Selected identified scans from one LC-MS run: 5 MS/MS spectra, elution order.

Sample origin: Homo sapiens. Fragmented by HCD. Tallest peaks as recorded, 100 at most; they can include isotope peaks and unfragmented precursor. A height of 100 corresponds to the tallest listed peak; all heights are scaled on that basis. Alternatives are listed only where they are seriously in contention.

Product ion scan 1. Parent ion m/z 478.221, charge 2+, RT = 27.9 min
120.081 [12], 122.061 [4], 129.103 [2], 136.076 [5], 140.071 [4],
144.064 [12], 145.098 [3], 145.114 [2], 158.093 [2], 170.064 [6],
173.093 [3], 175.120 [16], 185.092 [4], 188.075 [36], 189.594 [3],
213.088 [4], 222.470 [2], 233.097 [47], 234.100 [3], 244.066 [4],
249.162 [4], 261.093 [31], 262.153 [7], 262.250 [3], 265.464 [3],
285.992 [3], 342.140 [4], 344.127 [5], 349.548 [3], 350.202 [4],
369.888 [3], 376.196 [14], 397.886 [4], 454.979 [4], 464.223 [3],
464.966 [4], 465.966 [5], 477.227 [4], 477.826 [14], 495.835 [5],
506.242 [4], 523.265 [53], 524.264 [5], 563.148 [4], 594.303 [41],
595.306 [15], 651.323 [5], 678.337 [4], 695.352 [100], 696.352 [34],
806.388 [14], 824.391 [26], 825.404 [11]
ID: METAFNSR (0.99)
Molecular formula: C39H62N12O14S | Monoisotopic mass: 954.4229 Da | Species: Homo sapiens | Precursor neutral mass: 954.427 Da | Order not fixed by the main ion series: none
Matched peaks: Imm-F = 120.081; int. TA-CO = 145.098; y1-NH3 = 158.093; int. TA = 173.093; y1 = 175.120; a2 = 233.097; a2 iso1 = 234.100; b2 = 261.093; y2 = 262.153; b3-H2O = 344.127; y3 = 376.196; y4-NH3 = 506.242; y4 = 523.265; y4 iso1 = 524.264; y5 = 594.303; y5 iso1 = 595.306; y6 = 695.352; y6 iso1 = 696.352; y7-H2O = 806.388; y7 = 824.391

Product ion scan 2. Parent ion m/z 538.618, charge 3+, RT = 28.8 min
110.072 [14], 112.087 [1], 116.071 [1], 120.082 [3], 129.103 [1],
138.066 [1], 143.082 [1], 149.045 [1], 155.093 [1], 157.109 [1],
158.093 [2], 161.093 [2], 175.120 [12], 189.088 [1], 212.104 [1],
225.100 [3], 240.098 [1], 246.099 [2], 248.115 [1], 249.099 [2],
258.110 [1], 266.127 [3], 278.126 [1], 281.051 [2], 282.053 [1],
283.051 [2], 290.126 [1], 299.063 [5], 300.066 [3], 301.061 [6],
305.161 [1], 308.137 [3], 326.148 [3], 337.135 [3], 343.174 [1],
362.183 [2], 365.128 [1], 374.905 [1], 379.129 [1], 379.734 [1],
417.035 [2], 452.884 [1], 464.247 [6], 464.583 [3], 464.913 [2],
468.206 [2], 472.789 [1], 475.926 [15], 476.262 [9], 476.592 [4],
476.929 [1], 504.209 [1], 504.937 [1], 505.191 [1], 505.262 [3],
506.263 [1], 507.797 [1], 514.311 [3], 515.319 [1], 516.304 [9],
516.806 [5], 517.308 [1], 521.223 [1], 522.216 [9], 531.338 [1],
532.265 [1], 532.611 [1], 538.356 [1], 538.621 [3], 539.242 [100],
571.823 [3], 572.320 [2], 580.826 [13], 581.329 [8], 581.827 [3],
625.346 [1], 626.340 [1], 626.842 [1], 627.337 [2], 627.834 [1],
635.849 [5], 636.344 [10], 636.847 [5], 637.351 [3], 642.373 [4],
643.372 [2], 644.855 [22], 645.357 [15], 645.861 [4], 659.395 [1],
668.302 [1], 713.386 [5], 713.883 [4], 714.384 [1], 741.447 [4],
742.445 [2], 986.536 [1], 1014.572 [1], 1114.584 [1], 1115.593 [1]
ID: TSHQESSVVQSLRR (0.99)
Molecular formula: C65H112N24O24 | Monoisotopic mass: 1612.8281 Da | Species: Homo sapiens | Precursor neutral mass: 1612.832 Da | Order not fixed by the main ion series: S7-V8, S11-R13
Matched peaks: Imm-H = 110.072; Imm-R-NH3 = 112.087; y1-H2O = 157.109; y1-NH3 = 158.093; a2 = 161.093; y1 = 175.120; b2 = 189.088; int. SH = 225.100; int. QE-H2O = 240.098; int. QE = 258.110; int. HQ = 266.127; b3-H2O = 308.137; b3 = 326.148; y6^2+ = 379.734; y8^2+ = 472.789; y12^3+ = 475.926; y12^3+ iso1 = 476.262; y12^3+ iso2 = 476.592; y12^3+ iso3 = 476.929; y13^3+ = 504.937; y4-NH3 = 514.311; y4-NH3 iso1 = 515.319; y9^2+ = 516.304; y9^2+ iso1 = 516.806; y9^2+ iso2 = 517.308; y4 = 531.338; parent-H2O^3+ = 532.611; parent^3+ = 538.621; y10-H2O^2+ = 571.823; y10-H2O^2+ iso1 = 572.320; y10^2+ = 580.826; y10^2+ iso1 = 581.329; y10^2+ iso2 = 581.827; y11-H2O^2+ = 635.849; y11-NH3^2+ = 636.344; y11-NH3^2+ iso1 = 636.847; y11-NH3^2+ iso2 = 637.351; y5-NH3 = 642.373; y5-NH3 iso1 = 643.372; y11^2+ = 644.855; y11^2+ iso1 = 645.357; y11^2+ iso2 = 645.861; y5 = 659.395; y12^2+ = 713.386; y12^2+ iso1 = 713.883; y12^2+ iso2 = 714.384; y6-NH3 = 741.447; y6-NH3 iso1 = 742.445; y9-NH3 = 1014.572

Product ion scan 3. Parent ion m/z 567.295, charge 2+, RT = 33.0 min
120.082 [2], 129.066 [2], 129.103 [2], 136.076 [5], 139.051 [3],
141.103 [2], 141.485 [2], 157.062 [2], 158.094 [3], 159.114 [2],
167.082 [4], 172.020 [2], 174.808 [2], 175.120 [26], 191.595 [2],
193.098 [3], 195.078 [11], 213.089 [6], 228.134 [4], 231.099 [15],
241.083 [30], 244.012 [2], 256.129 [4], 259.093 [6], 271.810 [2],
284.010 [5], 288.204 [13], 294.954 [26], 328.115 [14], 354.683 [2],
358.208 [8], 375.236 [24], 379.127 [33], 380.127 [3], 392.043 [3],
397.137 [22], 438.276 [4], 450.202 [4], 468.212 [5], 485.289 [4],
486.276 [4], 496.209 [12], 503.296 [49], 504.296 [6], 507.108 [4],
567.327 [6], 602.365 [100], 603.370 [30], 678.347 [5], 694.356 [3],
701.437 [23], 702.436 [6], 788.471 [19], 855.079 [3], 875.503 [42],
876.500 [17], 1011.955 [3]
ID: Q[+0.9840]ESSVVQSLR (0.99)
Molecular formula: C46H80N14O19 | Monoisotopic mass: 1132.5724 Da | Species: Homo sapiens | Precursor neutral mass: 1132.575 Da | Order not fixed by the main ion series: Q1-E2
Matched peaks: y1-NH3 = 158.094; y1 = 175.120; int. VQ = 228.134; a2 = 231.099; b2-H2O = 241.083; b2 = 259.093; y2 = 288.204; b3-H2O = 328.115; y3-NH3 = 358.208; y3 = 375.236; y4-H2O = 485.289; y4-NH3 = 486.276; y4 = 503.296; y4 iso1 = 504.296; y5 = 602.365; y5 iso1 = 603.370; y6 = 701.437; y6 iso1 = 702.436; y7 = 788.471; y8 = 875.503; y8 iso1 = 876.500

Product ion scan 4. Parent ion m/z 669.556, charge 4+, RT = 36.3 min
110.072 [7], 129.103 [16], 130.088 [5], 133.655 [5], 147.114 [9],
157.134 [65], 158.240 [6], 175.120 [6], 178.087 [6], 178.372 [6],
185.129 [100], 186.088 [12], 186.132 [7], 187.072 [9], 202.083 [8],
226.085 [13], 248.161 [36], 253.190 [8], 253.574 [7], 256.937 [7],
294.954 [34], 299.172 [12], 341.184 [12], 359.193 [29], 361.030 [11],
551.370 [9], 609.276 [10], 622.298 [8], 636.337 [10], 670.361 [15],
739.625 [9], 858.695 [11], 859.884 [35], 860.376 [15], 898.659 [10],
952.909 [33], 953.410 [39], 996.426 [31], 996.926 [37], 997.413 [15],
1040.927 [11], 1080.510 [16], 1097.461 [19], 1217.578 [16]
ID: IALGQNSSGEEEQDHWEEMKETK (0.90)
Molecular formula: C111H171N31O44S | Monoisotopic mass: 2674.1817 Da | Species: Homo sapiens | Precursor neutral mass: 2674.195 Da | Order not fixed by the main ion series: I1-A2, L3-S7, G9-E10, E11-D14, W16-E18, M19-E21
Matched peaks: Imm-H = 110.072; y1-H2O = 129.103; y1-NH3 = 130.088; y1 = 147.114; a2 = 157.134; b2 = 185.129; int. GQ = 186.088; b2 iso1 = 186.132; int. GE = 187.072; int. NS = 202.083; y2 = 248.161; int. LGQ = 299.172; y3-H2O = 359.193; y5 = 636.337; y13^2+ = 859.884; y15^2+ = 952.909; y15^2+ iso1 = 953.410; y16^2+ = 996.426; y16^2+ iso1 = 996.926; y8 = 1080.510; y9 = 1217.578

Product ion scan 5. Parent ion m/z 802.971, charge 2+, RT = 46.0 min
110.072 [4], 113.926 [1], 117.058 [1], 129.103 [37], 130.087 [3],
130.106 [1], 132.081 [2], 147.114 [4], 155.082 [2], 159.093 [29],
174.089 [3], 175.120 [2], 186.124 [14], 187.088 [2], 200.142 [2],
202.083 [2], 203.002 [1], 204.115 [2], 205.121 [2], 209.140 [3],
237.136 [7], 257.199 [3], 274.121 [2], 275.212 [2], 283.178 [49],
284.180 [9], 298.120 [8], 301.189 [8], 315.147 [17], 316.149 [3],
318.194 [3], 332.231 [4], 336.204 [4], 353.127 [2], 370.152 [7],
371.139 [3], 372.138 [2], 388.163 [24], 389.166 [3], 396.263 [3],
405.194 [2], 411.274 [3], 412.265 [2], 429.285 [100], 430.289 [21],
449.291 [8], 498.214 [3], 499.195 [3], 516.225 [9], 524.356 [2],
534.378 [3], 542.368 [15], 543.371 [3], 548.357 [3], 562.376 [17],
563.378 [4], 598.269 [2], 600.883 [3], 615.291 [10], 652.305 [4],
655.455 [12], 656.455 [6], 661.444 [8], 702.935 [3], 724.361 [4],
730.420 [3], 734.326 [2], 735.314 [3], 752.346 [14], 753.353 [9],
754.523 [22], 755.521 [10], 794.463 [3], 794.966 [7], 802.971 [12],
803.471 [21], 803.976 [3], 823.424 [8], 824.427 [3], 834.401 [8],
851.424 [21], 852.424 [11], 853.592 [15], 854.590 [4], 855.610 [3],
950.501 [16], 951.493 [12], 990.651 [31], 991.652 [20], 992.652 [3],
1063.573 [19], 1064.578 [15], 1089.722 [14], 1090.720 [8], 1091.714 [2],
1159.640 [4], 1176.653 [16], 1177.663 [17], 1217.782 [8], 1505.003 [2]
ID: NSWQVHVVLLPGKK (0.99)
Molecular formula: C75H121N21O18 | Monoisotopic mass: 1603.9198 Da | Species: Homo sapiens | Precursor neutral mass: 1603.927 Da | Order not fixed by the main ion series: N1-S2
Matched peaks: Imm-H = 110.072; y1-H2O = 129.103; y1-NH3 = 130.087; y1-H2O iso1 = 130.106; y1 = 147.114; int. PG = 155.082; Imm-W = 159.093; a2 = 174.089; int. GK = 186.124; b2 = 202.083; int. VH-CO = 209.140; int. VH = 237.136; y2-H2O = 257.199; int. SW = 274.121; y2 = 275.212; int. PGK = 283.178; int. PGK iso1 = 284.180; int. WQ = 315.147; int. WQ iso1 = 316.149; y3 = 332.231; int. VHV = 336.204; b3-H2O = 370.152; b3-NH3 = 371.139; b3 = 388.163; b3 iso1 = 389.166; int. LPGK = 396.263; y4-H2O = 411.274; y4 = 429.285; y4 iso1 = 430.289; int. HVVL = 449.291; b4-H2O = 498.214; b4-NH3 = 499.195; b4 = 516.225; y5 = 542.368; y5 iso1 = 543.371; b5-NH3 = 598.269; y11-NH3^2+ = 600.883; b5 = 615.291; y6 = 655.455; y6 iso1 = 656.455; a6 = 724.361; b6 = 752.346; b6 iso1 = 753.353; y7 = 754.523; y7 iso1 = 755.521; parent-NH3^2+ = 794.463; parent^2+ = 802.971; parent^2+ iso1 = 803.471; parent^2+ iso2 = 803.976; a7 = 823.424; a7 iso1 = 824.427; b7-NH3 = 834.401; b7 = 851.424; b7 iso1 = 852.424; y8 = 853.592; y8 iso1 = 854.590; y9 = 990.651; y9 iso1 = 991.652; y9 iso2 = 992.652; b9 = 1063.573; b9 iso1 = 1064.578; y10 = 1089.722; y10 iso1 = 1090.720; b10-NH3 = 1159.640; b10 = 1176.653; b10 iso1 = 1177.663; y11 = 1217.782